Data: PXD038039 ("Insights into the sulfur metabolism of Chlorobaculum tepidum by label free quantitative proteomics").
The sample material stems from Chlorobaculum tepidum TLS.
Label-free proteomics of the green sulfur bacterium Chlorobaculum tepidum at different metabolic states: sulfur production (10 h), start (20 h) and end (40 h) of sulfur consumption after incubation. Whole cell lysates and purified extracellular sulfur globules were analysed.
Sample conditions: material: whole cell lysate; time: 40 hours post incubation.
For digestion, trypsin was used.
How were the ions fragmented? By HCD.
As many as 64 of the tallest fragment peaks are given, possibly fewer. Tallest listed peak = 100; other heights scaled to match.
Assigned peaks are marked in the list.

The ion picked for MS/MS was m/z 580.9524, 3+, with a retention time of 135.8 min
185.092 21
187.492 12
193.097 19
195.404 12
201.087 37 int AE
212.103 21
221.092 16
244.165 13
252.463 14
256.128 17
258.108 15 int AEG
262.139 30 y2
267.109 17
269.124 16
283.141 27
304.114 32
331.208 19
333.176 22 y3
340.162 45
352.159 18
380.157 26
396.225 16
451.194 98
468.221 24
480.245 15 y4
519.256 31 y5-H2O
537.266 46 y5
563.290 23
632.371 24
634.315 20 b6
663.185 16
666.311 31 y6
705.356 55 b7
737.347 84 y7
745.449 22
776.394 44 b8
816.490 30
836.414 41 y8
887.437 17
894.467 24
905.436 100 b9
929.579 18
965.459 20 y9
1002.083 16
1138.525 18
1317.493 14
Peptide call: KGGLDYAAEVAEGFADK [0.99]
PTMs: none
Chemical formula: C77H117N19O27
Theoretical neutral mass: 1739.8366 Da
Intensity explained: 46%
Bond coverage: 10 of 16
Protein match: Polyprenyl synthetase (CT1206, Q8KD49)
Protein positions: 279-295
Taxon: Chlorobaculum tepidum
Neutral mass: 1739.835 Da
Order taken from the database: K1-Y6, D16-K17